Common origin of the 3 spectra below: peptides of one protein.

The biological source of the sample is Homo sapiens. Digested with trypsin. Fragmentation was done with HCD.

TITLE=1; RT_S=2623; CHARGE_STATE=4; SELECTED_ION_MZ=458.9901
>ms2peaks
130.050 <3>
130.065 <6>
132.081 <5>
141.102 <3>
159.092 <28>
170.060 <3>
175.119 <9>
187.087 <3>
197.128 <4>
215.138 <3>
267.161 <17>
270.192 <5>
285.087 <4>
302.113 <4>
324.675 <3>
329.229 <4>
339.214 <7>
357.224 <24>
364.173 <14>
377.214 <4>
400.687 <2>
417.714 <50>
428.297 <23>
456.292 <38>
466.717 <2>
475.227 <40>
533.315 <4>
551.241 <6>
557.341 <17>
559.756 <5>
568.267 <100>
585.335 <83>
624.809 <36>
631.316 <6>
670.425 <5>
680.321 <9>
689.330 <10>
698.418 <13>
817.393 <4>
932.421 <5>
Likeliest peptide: RLSVEIWDWDRTTR, 99%
Interpreted peaks: y1 at 175.119, y3 at 377.214, y4 at 533.315, y4 2+ at 267.161, y5 2+ at 324.675, y6 2+ at 417.714, y7 2+ at 475.227, y8 2+ at 568.267, y9 2+ at 624.809, y10 2+ at 689.330, b2 at 270.192, b3 at 357.224, b4 at 456.292, b5 at 585.335, b6 at 698.418, y5-NH3 at 631.316, y6-NH3 at 817.393, y7-NH3 at 932.421, y7-NH3 2+ at 466.717, y8-NH3 2+ at 559.756, y10-H2O 2+ at 680.321, b3-H2O at 339.214, a3 at 329.229, a4 at 428.297, a5 at 557.341, a6 at 670.425, int. WD at 302.113, immonium W at 159.092

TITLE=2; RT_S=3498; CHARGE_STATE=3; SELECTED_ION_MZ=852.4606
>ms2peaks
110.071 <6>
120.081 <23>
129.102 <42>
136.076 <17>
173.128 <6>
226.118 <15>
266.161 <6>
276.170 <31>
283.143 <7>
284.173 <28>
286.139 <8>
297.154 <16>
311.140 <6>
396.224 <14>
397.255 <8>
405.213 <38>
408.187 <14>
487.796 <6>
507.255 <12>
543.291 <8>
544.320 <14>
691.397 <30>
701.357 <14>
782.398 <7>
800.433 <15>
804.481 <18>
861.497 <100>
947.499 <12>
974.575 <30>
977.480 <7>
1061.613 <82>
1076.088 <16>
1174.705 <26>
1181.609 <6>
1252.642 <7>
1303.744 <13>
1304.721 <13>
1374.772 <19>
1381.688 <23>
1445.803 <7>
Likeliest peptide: FKEPQAVFYAAEISIGLFFLHK, 99%
Interpreted peaks: y2 at 284.173, y3 at 397.255, y4 at 544.320, y5 at 691.397, y6 at 804.481, y7 at 861.497, y8 at 974.575, y8 2+ at 487.796, y9 at 1061.613, y10 at 1174.705, y11 at 1303.744, y12 at 1374.772, y13 at 1445.803, y19 2+ at 1076.088, b2 at 276.170, b3 at 405.213, b6 at 701.357, b7 at 800.433, b8 at 947.499, b10 at 1181.609, b11 at 1252.642, b12 at 1381.688, y1-H2O at 129.102, y2-H2O at 266.161, b14-H2O 2+ at 782.398, int. PQ at 226.118, int. FY-CO at 283.143, int. PQA at 297.154, int. FY at 311.140, int. PQAV at 396.224, int. PQAVF at 543.291, immonium H at 110.071, immonium F at 120.081, immonium Y at 136.076

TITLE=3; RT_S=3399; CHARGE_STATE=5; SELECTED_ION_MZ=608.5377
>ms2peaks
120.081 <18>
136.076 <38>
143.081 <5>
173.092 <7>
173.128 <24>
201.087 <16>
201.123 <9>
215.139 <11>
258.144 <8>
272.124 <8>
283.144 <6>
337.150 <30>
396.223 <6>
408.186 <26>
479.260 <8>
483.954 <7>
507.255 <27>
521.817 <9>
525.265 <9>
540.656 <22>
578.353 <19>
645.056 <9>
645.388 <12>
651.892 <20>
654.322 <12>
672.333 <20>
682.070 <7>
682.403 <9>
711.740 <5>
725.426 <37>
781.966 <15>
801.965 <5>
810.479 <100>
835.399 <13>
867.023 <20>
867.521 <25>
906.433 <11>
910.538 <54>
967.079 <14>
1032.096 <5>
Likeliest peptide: EPQAVFYAAEISIGLFFLHKRGIIYR, 99%
Interpreted peaks: y8 2+ at 521.817, y9 2+ at 578.353, y10 2+ at 651.892, y11 2+ at 725.426, y11 3+ at 483.954, y12 2+ at 781.966, y13 2+ at 810.479, y13 3+ at 540.656, y14 2+ at 867.023, y15 2+ at 910.538, y16 2+ at 967.079, y16 3+ at 645.056, b5 at 525.265, b6 at 672.333, b7 at 835.399, b8 at 906.433, y13-NH3 2+ at 801.965, b3-H2O at 337.150, b4-H2O at 408.186, b5-H2O at 507.255, b6-H2O at 654.322, int. AA at 143.081, int. AE-CO at 173.092, int. IS-CO at 173.128, int. AE at 201.087, int. IS at 201.123, int. SIG at 258.144, int. AAE at 272.124, int. PQAV at 396.223, immonium F at 120.081, immonium Y at 136.076, y16 3+ M+1 at 645.388, y14 2+ M+1 at 867.521

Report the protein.
Protein kinase C alpha type (PRKCA, P17252).

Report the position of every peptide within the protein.
RLSVEIWDWDRTTR (239-252), FKEPQAVFYAAEISIGLFFLHK (435-456), EPQAVFYAAEISIGLFFLHKRGIIYR (437-462).

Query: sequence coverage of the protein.
Of 672 residues, they cover 42 (6%).